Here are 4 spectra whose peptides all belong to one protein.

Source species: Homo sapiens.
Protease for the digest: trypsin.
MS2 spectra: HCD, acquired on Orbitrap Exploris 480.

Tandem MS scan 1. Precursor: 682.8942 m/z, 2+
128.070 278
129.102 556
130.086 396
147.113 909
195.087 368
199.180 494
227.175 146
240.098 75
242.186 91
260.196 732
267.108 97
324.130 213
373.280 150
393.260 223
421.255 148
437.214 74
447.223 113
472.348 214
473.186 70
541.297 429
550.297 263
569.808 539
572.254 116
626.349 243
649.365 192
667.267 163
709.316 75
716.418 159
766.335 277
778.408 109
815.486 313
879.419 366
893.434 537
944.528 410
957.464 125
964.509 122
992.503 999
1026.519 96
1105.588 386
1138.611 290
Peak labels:
129.102  y1-H2O
130.086  y1-NH3
147.113  y1
195.087  internal-GH
199.180  a2
227.175  b2
242.186  y2-H2O
260.196  y2
267.108  internal-HE
324.130  internal-GHE
373.280  y3
393.260  a4
421.255  b4
437.214  internal-LGHE
447.223  b8++
472.348  y4
473.186  internal-EVED
541.297  y9++
550.297  b5
569.808  y10++
626.349  y11++
649.365  b6
716.418  y6
778.408  b7
815.486  y7
893.434  b8
944.528  y8
964.509  a9
992.503  b9
1105.588  b10
1138.611  y10
Top hit: LLGHEVEDVIIK
Probability correct: 0.99
Also possible: none in contention

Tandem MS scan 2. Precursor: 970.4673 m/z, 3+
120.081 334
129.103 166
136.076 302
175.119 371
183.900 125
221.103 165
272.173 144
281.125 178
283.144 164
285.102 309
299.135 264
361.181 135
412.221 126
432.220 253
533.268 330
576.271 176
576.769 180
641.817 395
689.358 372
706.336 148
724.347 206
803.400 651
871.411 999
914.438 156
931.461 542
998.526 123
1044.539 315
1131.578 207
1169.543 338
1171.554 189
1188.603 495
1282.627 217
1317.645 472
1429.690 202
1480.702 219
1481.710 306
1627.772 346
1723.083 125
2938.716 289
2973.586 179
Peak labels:
120.081  immonium F
136.076  immonium Y
175.119  y1
221.103  b2-CH4SO
281.125  internal-PSN-H2O
285.102  b2
299.135  internal-PSN
361.181  y3
412.221  internal-PSNI
432.220  y4
533.268  y5
576.271  b11-H2O++
576.769  b11-H2O++ 13C
641.817  b12++
689.358  y7
706.336  b7-H2O
724.347  b7
803.400  y8
871.411  b8
914.438  y9-NH3
931.461  y9
1044.539  y10
1131.578  y11
1169.543  b11
1188.603  y12
1282.627  b12
1317.645  y13
1429.690  b13
1480.702  y14
1481.710  y14 13C
1627.772  y15
Top hit: M[+15.9949]HPALSAFPSNIFYEGSLQNGVTAADR
Probability correct: 0.99
Also possible: none in contention

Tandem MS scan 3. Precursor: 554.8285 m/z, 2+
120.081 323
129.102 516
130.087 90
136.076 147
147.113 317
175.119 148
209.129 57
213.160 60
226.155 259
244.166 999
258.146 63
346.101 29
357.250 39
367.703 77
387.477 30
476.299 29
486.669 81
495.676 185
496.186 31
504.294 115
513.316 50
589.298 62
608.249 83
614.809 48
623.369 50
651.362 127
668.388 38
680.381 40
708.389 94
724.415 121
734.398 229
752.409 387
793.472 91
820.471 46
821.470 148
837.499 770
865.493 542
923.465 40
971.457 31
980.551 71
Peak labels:
120.081  immonium F
129.102  y1-H2O
130.087  y1-NH3
136.076  immonium Y
147.113  y1
226.155  y2-H2O
244.166  y2
357.250  y3
367.703  b6-H2O++
476.299  a4
504.294  b4
623.369  a5
651.362  b5
724.415  a6
734.398  b6-H2O
752.409  b6
837.499  a7
865.493  b7
Top hit: RIAYFTLPK
Probability correct: 0.99
Also possible: none in contention

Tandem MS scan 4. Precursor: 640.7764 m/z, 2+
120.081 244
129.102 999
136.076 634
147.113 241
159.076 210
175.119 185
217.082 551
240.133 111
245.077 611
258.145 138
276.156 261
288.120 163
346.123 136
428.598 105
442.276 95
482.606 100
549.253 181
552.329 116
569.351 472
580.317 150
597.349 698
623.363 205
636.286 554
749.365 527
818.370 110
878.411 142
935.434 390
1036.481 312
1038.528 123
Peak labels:
129.102  y1-H2O
147.113  y1
159.076  internal-TG
217.082  a2
245.077  b2
258.145  y2-H2O
276.156  y2
288.120  internal-ETG
346.123  b3
549.253  y5
636.286  y6
749.365  y7
878.411  y8
935.434  y9
1036.481  y10
Top hit: DETGELSSADEK
Probability correct: 0.99
Also possible: none in contention

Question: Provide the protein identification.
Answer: Regulator of nonsense transcripts 1 (UPF1, Q92900).

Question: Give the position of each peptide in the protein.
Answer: RIAYFTLPK (341-349), LLGHEVEDVIIK (456-467), DETGELSSADEK (593-604), MHPALSAFPSNIFYEGSLQNGVTAADR (715-741).

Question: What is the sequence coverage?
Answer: A total of 60 of 1129 residues (5%).